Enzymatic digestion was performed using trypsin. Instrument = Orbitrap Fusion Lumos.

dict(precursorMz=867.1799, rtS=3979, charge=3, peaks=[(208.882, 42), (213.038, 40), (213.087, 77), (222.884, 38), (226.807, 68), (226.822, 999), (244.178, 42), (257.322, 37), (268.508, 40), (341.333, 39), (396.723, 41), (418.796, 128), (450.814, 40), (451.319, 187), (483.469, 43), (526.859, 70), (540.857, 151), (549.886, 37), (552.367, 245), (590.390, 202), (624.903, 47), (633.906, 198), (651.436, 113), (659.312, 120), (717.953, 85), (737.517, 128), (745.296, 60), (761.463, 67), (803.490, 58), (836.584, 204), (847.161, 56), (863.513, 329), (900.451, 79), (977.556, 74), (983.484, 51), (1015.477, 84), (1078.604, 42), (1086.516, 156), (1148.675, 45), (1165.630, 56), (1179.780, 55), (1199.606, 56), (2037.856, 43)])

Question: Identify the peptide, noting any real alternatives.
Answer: [TMTpro]-K[TMTpro]VPFVSPASTNPDVTK[TMTpro]
Estimated probability: 0.99

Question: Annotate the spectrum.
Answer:
| m/z | ion |
|---|---|
| 863.513 | y5 |
| 552.367 | y2 |
| 836.584 | b2 |
| 590.390 | b5++ |
| 633.906 | b6++ |
| 451.319 | y1 |
| 540.857 | b4++ |
| 418.796 | b2++ |
| 737.517 | b1 |
| 651.436 | y3 |
| 717.953 | b8++ |
| 213.087 | PD internal |
| 977.556 | y6 |
| 761.463 | b9++ |
| 1165.630 | y8 |
| 1179.780 | b5 |
| 624.903 | b6-H2O++ |
| 1078.604 | y7 |

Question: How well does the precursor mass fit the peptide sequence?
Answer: Expected m/z 867.1807; deviation -0.9 ppm.